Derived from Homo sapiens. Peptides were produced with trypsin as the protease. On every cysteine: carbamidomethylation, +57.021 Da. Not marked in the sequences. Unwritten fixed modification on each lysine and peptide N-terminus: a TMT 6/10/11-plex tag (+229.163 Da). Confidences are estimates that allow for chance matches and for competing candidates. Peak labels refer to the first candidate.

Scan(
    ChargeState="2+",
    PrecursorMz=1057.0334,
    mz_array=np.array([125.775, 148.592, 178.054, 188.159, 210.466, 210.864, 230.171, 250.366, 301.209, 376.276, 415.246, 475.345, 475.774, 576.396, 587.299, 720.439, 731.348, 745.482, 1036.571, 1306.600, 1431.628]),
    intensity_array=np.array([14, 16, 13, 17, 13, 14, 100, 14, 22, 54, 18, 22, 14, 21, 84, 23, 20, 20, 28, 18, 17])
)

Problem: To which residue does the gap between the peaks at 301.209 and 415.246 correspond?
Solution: A residue mass of 114.043, that of asparagine (N), matches the observed gap of 114.037.

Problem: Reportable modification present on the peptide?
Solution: No reportable modification.

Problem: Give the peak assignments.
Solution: 376.276 y1 +K, 475.345 y2 +V, 576.396 y3 +T, 720.439 y5 +GS, 1036.571 y8 +TQS, 301.209 b1 +A, 415.246 b2 +N, 587.299 b4 +GD, 731.348 b6 +GS, 1306.600 b11, 230.171 cleaved tag

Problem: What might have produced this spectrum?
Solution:
#1 ANGDGSMSQTQSGSTVK 99%

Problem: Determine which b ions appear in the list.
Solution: b1, b2, b4, b6 and b11.

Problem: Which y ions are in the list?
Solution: y1, y2, y3, y5 and y8.

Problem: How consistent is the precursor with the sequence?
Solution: m/z (calc) = 1057.0334; error = 0.0 ppm.

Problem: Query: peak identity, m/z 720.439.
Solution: Peak at m/z 720.439, assigned y5: the last 5 residues (GSTVK), charge 1+.